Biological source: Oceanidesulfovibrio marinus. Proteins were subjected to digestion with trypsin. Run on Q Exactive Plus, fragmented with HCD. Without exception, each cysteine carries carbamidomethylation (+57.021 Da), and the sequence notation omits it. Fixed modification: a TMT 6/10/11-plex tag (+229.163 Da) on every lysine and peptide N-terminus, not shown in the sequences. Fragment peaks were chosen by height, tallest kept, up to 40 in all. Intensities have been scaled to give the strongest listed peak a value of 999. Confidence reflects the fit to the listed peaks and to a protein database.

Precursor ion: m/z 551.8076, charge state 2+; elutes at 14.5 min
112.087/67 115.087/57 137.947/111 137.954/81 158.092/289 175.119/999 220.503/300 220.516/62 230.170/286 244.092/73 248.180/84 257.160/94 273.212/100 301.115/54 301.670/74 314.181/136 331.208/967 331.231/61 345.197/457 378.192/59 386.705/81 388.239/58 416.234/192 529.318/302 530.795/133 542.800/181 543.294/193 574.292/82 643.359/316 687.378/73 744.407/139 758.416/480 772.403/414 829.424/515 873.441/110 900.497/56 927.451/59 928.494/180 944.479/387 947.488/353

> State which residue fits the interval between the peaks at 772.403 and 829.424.
The observed gap, 57.021, agrees with the residue mass of glycine (G), 57.021.

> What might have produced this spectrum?
DAINEGVR (confidence 99%)

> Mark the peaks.
112.09 = Imm-R-NH3, 158.09 = y1-NH3, 175.12 = y1, 230.17 = intact tag, 244.09 = internal-NE, 257.16 = y2-NH3, 301.12 = internal-NEG, 314.18 = y3-NH3, 331.21 = y3, 345.20 = b1, 388.24 = a2, 416.23 = b2, 529.32 = b3, 542.80 = precursor-H2O++, 543.29 = precursor-NH3++, 574.29 = y5, 643.36 = b4, 687.38 = y6, 744.41 = a5, 758.42 = y7, 772.40 = b5, 829.42 = b6, 900.50 = a7, 928.49 = b7

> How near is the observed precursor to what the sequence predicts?
Calculated m/z: 551.8063; error: +2.3 ppm.

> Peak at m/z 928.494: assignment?
The signal at m/z 928.494 is annotated b7: the first 7 residues (DAINEGV), charge 1+.

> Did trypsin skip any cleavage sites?
There are none.

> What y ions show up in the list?
y1, y3, y5, y6 and y7.